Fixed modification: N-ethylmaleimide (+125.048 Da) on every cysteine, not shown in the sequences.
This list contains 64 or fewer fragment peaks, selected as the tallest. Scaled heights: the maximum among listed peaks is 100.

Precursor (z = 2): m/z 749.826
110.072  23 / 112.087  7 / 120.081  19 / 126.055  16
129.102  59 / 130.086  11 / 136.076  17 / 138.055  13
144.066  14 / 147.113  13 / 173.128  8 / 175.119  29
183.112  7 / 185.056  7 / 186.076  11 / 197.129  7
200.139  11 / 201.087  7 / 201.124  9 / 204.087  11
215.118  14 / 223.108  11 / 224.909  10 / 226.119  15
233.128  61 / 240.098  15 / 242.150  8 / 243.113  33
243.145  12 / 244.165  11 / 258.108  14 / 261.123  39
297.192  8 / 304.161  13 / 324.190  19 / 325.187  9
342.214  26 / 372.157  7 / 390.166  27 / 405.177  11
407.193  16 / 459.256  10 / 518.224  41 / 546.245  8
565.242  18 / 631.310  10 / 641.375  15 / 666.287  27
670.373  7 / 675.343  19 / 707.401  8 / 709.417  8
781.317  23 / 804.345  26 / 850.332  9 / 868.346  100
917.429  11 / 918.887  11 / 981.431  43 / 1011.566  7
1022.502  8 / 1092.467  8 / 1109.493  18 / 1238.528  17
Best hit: (ac)-AFEQISDTGAM(ox)DR (85%); else anything else (15%)
Modifications: acetylation on the N-terminus and oxidation on M11; Matched intensity: 58%; Bond coverage: 8 of 12; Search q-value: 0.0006; Protein match: LP02352p (Dmel\CG18596, Q9VD22); Organism: Drosophila melanogaster; Precursor neutral mass: 1497.637 Da; Stretches of unproven order: A1-F2, G9-D12
What each peak is:
| m/z | ion |
|---|---|
| 868.346 | y8 |
| 233.128 | a2 |
| 981.431 | y9 |
| 518.224 | b4 |
| 261.123 | b2 |
| 243.113 | b2-18 |
| 175.119 | y1 |
| 390.166 | b3 |
| 666.287 | y6 |
| 804.345 | y8-64 |
| 781.317 | y7 |
| 120.081 | imm. F |
| 565.242 | y5 |
| 1109.493 | y10 |
| 1238.528 | y11 |
| 240.098 | internal-EQ-18 |
| 258.108 | internal-EQ |
| 917.429 | y9-64 |
| 405.177 | internal-FEQ |
| 631.310 | b5 |
| 850.332 | y8-18 |
| 201.124 | internal-IS |
| 242.150 | internal-QI |
| 546.245 | y10-18^2+ |
| 1092.467 | y10-17 |
| 173.128 | internal-IS-28 |
| 183.112 | internal-IS-18 |
| 112.087 | imm. R-17 |
| 372.157 | b3-18 |

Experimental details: The sample was prepared from Drosophila melanogaster. Experimental condition: strain: S2R+; material: cells; genotype: control knockdown (lacZ dsRNA). Proteins were subjected to digestion with trypsin. Data were collected with HCD fragmentation on Q Exactive Plus.